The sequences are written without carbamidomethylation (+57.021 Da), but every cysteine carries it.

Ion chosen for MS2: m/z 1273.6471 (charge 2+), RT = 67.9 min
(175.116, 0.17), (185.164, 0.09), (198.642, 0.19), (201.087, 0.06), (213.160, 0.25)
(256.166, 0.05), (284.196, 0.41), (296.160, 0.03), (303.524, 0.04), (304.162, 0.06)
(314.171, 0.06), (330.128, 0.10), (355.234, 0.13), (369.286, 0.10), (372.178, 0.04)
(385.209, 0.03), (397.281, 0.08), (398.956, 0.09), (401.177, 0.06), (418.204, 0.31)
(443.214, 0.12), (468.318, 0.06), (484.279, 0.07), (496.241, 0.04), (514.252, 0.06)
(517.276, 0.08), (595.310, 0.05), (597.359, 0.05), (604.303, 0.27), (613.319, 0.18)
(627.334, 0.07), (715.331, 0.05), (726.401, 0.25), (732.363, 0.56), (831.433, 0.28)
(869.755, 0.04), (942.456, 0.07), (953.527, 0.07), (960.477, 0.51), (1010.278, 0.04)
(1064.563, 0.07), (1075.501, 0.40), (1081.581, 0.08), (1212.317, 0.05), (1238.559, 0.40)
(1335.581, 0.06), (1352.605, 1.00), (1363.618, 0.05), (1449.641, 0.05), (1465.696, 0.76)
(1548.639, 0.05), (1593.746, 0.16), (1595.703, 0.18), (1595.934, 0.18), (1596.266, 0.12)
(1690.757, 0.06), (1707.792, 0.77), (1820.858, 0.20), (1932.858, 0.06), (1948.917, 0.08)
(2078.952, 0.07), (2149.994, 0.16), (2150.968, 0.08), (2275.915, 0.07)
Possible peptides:
1. IVAIAEELNQLNYDEVQSVNER	almost certain
Mods: none
Elemental formula: C109H176N30O40
Matched intensity: 82%
Bond coverage: 20 of 21
Organism: Schistosoma mansoni
Annotated peaks:
(175.116, 0.17) "y1", (185.164, 0.09) "a2", (198.642, 0.19) "none", (201.087, 0.06) "int. AE", (213.160, 0.25) "b2"
(256.166, 0.05) "int. AIA", (284.196, 0.41) "b3", (296.160, 0.03) "int. IAE-H2O", (303.524, 0.04) "none", (304.162, 0.06) "y2"
(314.171, 0.06) "int. IAE", (330.128, 0.10) "int. AEE", (355.234, 0.13) "int. VAIA", (369.286, 0.10) "a4", (372.178, 0.04) "int. EEL"
(385.209, 0.03) "int. AIAE", (397.281, 0.08) "b4", (398.956, 0.09) "none", (401.177, 0.06) "y3-NH3", (418.204, 0.31) "y3"
(443.214, 0.12) "int. IAEE", (468.318, 0.06) "b5", (484.279, 0.07) "none", (496.241, 0.04) "none", (514.252, 0.06) "none"
(517.276, 0.08) "y4", (595.310, 0.05) "none", (597.359, 0.05) "b6", (604.303, 0.27) "y5", (613.319, 0.18) "none"
(627.334, 0.07) "none", (715.331, 0.05) "y6-NH3", (726.401, 0.25) "b7", (732.363, 0.56) "y6", (831.433, 0.28) "y7"
(869.755, 0.04) "none", (942.456, 0.07) "y8-H2O", (953.527, 0.07) "b9", (960.477, 0.51) "y8", (1010.278, 0.04) "none"
(1064.563, 0.07) "b10-NH3", (1075.501, 0.40) "y9", (1081.581, 0.08) "b10", (1212.317, 0.05) "none", (1238.559, 0.40) "y10"
(1335.581, 0.06) "y11-NH3", (1352.605, 1.00) "y11", (1363.618, 0.05) "none", (1449.641, 0.05) "none", (1465.696, 0.76) "y12"
(1548.639, 0.05) "none", (1593.746, 0.16) "y13", (1595.703, 0.18) "none", (1595.934, 0.18) "none", (1596.266, 0.12) "none"
(1690.757, 0.06) "y14-NH3", (1707.792, 0.77) "y14", (1820.858, 0.20) "y15", (1932.858, 0.06) "none", (1948.917, 0.08) "none"
(2078.952, 0.07) "y17", (2149.994, 0.16) "y18", (2150.968, 0.08) "none", (2275.915, 0.07) "none"

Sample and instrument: The sample comes from Schistosoma mansoni. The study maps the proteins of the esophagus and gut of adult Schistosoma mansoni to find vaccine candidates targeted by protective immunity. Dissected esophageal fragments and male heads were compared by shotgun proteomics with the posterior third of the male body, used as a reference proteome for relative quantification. Experimental condition: material: esophageal fragment; time: adult, 45 days after mouse infection. The peptides result from digestion with trypsin.